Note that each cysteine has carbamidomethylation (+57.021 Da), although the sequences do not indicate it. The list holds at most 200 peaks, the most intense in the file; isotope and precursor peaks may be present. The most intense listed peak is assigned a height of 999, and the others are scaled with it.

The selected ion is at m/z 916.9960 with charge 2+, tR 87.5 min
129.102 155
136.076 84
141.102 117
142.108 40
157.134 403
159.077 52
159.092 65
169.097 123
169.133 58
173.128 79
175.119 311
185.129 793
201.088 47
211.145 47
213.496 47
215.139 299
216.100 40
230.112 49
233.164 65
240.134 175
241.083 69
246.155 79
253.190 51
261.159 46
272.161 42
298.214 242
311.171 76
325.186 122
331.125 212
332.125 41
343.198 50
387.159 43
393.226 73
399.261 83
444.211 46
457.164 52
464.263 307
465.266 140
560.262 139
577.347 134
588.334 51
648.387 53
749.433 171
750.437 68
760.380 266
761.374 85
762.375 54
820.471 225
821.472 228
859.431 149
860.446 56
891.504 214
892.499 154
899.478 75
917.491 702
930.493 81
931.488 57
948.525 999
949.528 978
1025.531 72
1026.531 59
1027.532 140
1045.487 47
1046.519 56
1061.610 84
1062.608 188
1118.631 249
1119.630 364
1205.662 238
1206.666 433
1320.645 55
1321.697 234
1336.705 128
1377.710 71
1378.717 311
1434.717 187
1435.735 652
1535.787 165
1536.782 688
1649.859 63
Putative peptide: ALITGGDSGIGAATAIAFAR - 99%
PTMs: none | Precursor mass error: -1.0 ppm | Cleavages seen: 17 of 19 | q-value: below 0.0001 | Measured neutral mass: 1831.977 Da
Assigned peaks:
a2 157.134
internal TG 159.077
y1 175.119
b2 185.129
internal IT 215.139
internal TGG 216.100
y2 246.155
internal ITG 272.161
b3 298.214
internal TGGD 331.125
internal TGGD 13C 332.125
y3 393.226
b4 399.261
y4 464.263
y4 13C 465.266
y5 577.347
y6 648.387
y7 749.433
y7 13C 750.437
y8 820.471
y8 13C 821.472
y9 891.504
y10 948.525
y10 13C 949.528
y11 1061.610
y12 1118.631
y13 1205.662
y15 1377.710
y16 1434.717
y17 1535.787

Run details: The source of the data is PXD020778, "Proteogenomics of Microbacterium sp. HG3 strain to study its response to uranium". This one is from Microbacterium sp. Sample conditions: strain: HG3. The digesting enzyme was trypsin. The measurements were made on Q Exactive HF.